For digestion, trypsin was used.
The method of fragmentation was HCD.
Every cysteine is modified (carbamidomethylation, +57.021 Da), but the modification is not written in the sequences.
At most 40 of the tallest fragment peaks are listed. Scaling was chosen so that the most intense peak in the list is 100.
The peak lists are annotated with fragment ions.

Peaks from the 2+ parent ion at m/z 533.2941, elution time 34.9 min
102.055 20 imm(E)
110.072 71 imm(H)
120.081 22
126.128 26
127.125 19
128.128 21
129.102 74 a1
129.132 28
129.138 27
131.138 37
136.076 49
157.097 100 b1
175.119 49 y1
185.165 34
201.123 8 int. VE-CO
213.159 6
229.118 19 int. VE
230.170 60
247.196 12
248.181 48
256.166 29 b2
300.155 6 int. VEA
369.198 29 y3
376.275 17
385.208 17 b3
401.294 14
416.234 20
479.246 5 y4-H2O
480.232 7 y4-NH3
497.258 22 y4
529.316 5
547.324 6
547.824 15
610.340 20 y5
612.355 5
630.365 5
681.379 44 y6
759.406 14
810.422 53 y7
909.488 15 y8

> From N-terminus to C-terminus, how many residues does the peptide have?
The peptide is 9 residues long.

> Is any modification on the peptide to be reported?
Yes, this peptide has carbamylation on the N-terminus.

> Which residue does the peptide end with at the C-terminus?
It is arginine (R).

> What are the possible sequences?
(+43.01)-LVEALQGHR - 99%

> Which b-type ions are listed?
b1, b2 and b3.

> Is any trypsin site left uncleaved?
Count: 0.

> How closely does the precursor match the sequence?
Theoretical m/z = 533.2936, thus error = +0.9 ppm.